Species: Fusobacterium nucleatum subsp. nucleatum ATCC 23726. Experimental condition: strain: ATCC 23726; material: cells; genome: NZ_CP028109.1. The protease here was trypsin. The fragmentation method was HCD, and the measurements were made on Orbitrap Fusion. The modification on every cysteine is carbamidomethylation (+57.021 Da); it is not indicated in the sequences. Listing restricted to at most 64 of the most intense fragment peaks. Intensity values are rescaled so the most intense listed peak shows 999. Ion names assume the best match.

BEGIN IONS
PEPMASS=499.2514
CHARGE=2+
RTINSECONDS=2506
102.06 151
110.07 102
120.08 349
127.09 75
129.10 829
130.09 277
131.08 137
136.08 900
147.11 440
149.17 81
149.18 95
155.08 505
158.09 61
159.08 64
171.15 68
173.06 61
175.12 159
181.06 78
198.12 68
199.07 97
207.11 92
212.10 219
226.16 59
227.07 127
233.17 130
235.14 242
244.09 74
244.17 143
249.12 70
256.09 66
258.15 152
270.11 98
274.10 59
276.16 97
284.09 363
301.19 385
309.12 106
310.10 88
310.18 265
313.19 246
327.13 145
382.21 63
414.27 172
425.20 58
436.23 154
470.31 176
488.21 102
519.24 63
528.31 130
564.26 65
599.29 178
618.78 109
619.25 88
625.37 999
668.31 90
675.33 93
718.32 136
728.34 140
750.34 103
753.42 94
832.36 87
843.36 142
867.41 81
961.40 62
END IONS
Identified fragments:
* 147.11 = y1
* 244.17 = y2
* 301.19 = y3
* 414.27 = y4
* 528.31 = y5
* 625.37 = y6
* 313.19 = y6(2+)
* 753.42 = y8
* 129.10 = y1-H2O
* 130.09 = y1-NH3
* 226.16 = y2-H2O
* 227.07 = b2-H2O
* 284.09 = b3-H2O
* 102.06 = a1
* 274.10 = a3
* 244.09 = internal DGA
* 382.21 = internal PNIG
Call: EDGAPNIGPK
Certainty: 99%
Could also be: none
Mods: none | Chemical formula: C42H68N12O16 | Share of listed intensity explained: 41% | Bond coverage: 7 of 9 | Protein match: Pyridoxamine 5'-phosphate oxidase family protein (pdxH2, D5RCF9) | Position in protein: 33-42